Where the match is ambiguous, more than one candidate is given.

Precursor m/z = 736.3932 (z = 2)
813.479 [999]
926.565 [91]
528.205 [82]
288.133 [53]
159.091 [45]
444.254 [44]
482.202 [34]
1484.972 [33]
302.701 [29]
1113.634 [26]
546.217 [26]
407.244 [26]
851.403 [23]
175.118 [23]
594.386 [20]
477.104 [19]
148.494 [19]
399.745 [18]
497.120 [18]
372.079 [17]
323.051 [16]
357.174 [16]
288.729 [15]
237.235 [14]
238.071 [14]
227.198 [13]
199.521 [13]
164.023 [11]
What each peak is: 159.09 is imm(W) | 175.12 is y1 | 288.13 is int(TW) | 407.24 is y7(2+) | 528.21 is b4-H2O | 546.22 is b4 | 813.48 is y7 | 926.57 is y8
Peptide call: EETWIPVSILER
Est. probability: 90%
Formula: C67H106N16O21
Precursor error: +0.0 ppm
Intensity explained: 77%

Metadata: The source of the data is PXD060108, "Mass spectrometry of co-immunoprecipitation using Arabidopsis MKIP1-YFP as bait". The sample was taken from Arabidopsis thaliana. Sample details: strain: Col-0; extract: anti-YFP co-immunoprecipitate. The digestion used trypsin. Instrument: Q Exactive. The peak lists were processed by MaxQuant, which moves fragments of known charge to their 1+ m/z.